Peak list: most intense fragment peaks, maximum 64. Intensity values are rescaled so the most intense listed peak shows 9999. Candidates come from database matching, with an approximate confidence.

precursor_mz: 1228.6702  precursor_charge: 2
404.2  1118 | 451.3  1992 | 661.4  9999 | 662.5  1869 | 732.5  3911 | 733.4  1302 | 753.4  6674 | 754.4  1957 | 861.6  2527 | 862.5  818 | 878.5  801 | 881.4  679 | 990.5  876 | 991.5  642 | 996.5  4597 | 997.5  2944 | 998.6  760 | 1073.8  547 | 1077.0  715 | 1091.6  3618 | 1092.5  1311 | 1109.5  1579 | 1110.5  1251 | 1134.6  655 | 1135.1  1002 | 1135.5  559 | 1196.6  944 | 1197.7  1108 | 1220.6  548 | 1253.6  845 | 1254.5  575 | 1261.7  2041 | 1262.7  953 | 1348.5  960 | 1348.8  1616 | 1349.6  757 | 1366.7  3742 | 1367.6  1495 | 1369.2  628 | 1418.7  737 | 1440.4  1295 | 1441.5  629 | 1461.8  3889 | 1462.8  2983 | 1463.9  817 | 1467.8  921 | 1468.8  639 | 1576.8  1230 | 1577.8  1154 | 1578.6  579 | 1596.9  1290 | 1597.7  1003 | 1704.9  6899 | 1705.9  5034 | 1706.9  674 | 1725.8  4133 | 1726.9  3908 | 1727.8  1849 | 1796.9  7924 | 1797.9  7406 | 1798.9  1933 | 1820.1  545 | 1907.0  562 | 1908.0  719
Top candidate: (tmtpro)-VFSNGADLSGITEEAPLK(tmtpro), highly likely
Modified residues: a TMTpro tag on the N-terminus and a TMTpro tag on K18; Calculated monoisotopic mass: 2455.3456 Da; Error: -8.0 ppm; Intensity explained: 41%; Cleavages seen: 12 of 17; Neutral mass: 2455.326 Da
Peak assignments: {"404.2": "b1", "451.3": "y1", "661.4": "y3", "662.5": "y3 iso1", "732.5": "y4", "733.4": "y4 iso1", "861.6": "y5", "990.5": "y6", "991.5": "y6 iso1", "1091.6": "y7", "1092.5": "y7 iso1", "1261.7": "y9", "1262.7": "y9 iso1", "1348.8": "y10", "1461.8": "y11", "1462.8": "y11 iso1", "1576.8": "y12", "1704.9": "y14", "1705.9": "y14 iso1"}

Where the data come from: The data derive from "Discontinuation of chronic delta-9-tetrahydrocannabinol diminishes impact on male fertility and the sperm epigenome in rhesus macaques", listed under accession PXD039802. The sample was taken from Macaca mulatta. Sample conditions: run type: fraction series; material: seminal fluid; mixed conditions: pre-THC, moderate THC, heavy THC and post-discontinuation samples plus pooled reference. Digestion: trypsin. The instrument in this experiment was Orbitrap Fusion. Fragment masses are of low resolution, good to about 0.5 m/z.